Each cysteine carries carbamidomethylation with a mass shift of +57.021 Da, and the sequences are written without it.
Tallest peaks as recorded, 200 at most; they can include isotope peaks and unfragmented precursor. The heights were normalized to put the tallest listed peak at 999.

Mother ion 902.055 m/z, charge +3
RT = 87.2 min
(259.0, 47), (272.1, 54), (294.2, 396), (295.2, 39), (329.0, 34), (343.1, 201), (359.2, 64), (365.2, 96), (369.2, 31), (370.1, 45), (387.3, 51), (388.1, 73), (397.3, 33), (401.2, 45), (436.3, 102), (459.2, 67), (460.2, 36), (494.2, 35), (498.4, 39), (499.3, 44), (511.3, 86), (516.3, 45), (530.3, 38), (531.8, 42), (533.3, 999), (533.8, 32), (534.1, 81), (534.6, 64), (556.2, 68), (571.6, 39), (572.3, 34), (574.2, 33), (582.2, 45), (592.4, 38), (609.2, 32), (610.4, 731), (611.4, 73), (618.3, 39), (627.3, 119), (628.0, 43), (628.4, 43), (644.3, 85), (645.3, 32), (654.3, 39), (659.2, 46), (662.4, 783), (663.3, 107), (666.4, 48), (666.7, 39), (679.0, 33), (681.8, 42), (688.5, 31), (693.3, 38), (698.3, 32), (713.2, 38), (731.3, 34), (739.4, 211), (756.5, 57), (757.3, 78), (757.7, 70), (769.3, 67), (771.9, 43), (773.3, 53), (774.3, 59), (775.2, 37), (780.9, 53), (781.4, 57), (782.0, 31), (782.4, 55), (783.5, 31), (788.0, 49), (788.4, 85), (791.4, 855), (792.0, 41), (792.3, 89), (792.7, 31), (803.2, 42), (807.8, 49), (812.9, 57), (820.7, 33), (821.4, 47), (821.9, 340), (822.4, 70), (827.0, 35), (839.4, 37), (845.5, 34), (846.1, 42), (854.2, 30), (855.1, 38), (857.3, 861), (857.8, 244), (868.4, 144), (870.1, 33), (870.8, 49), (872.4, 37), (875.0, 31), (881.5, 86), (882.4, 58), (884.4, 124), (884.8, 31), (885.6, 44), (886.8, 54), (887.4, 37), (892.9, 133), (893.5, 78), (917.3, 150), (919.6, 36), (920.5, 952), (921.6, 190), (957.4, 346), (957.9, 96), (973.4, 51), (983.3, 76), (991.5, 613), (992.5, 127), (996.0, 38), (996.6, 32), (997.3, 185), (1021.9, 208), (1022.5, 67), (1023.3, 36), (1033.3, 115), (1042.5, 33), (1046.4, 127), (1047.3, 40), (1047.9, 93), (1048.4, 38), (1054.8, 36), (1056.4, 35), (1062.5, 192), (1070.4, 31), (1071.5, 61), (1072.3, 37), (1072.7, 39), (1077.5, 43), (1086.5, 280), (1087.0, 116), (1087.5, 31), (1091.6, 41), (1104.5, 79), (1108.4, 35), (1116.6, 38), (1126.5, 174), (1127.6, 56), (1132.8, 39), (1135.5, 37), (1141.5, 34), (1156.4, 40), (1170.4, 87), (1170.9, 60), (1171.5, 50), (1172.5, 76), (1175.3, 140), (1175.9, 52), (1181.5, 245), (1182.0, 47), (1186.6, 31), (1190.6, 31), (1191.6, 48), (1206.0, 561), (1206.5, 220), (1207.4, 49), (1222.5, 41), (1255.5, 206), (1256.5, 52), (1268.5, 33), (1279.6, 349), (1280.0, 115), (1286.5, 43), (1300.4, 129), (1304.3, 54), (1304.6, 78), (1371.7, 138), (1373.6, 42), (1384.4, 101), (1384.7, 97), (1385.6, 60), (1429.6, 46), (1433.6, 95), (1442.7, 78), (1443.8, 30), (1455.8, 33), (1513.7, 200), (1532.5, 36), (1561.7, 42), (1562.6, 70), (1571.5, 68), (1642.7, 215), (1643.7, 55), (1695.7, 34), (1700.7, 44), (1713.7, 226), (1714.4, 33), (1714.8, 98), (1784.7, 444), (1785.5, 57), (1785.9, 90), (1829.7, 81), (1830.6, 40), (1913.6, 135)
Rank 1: AAAEPAVEEEEEEEEAAEEEPAAFK [0.99]
Matched intensity: 59%; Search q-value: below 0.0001; Source protein: Uncharacterized protein (AB1Y20_006408, A0AB34J4F5); Position in protein: 79-103
Peak labels:
mz,ion
294.2,y2
365.2,y3
436.3,y4
533.3,y5
662.4,y6
791.4,y7
920.5,y8
991.5,y9
1062.5,y10
1191.6,y11
1047.9,y18^2+
1181.5,y21^2+
343.1,b4
511.3,b6
610.4,b7
739.4,b8
868.4,b9
997.3,b10
1126.5,b11
1255.5,b12
1384.7,b13
1513.7,b14
1642.7,b15
821.9,b15^2+
1713.7,b16
857.3,b16^2+
1784.7,b17
892.9,b17^2+
957.4,b18^2+
1021.9,b19^2+
1086.5,b20^2+
1170.4,b22^2+
1206.0,b23^2+
1279.6,b24^2+
644.3,y6-18
973.4,y9-18
592.4,b7-18
611.4,b7 M+1
663.3,y6 M+1
921.6,y8 M+1
992.5,y9 M+1
1127.6,b11 M+1
1256.5,b12 M+1
1385.6,b13 M+1
1643.7,b15 M+1
1785.5,b17 M+1

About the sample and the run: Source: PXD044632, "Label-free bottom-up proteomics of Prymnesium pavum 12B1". This sample is of Prymnesium parvum origin. Conditions of this sample: strain: 12B1; material: lyophilized cell pellet; extract: tryptic peptides (urea/SDS lysate). The proteins had been digested by trypsin. Instrument: Orbitrap Fusion (fragmentation by CID). Fragment masses are of low resolution, good to about 0.5 m/z.